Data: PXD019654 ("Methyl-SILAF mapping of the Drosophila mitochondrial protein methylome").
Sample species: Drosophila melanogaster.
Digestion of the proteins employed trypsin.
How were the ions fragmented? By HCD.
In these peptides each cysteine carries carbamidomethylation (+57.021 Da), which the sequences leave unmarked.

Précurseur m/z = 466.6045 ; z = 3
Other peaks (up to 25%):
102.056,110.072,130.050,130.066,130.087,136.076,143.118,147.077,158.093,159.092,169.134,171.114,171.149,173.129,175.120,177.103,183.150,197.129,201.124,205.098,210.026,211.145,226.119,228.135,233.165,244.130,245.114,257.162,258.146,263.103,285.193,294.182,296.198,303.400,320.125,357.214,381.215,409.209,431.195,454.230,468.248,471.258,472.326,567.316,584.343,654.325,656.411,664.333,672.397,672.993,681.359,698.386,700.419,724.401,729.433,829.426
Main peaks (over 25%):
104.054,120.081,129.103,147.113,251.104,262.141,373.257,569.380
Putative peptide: KDLNLNMPVVVR
Est. probability: 99%
Modifications: none | Calculated monoisotopic mass: 1396.7861 Da | Precursor error: +4.0 ppm | Explained intensity: 37% | Cleavages seen: 9 of 11 | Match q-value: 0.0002 | Protein: Succinate--CoA ligase [ADP-forming] subunit beta, mitochondrial (ScsbetaA, Q95U38) | Taxon: Drosophila melanogaster | Residues whose order the peaks leave open: K1-D2
Fragment ions: 104.054 -> immonium M, 158.093 -> y1-NH3, 175.120 -> y1, 226.119 -> b2-H2O, 244.130 -> b2, 257.162 -> y2-NH3, 285.193 -> y5++, 296.198 -> internal PVV, 357.214 -> b3, 373.257 -> y3, 454.230 -> b4-NH3, 471.258 -> b4, 472.326 -> y4, 567.316 -> b5-NH3, 569.380 -> y5, 584.343 -> b5, 681.359 -> b6-NH3, 698.386 -> b6, 700.419 -> y6, 829.426 -> b7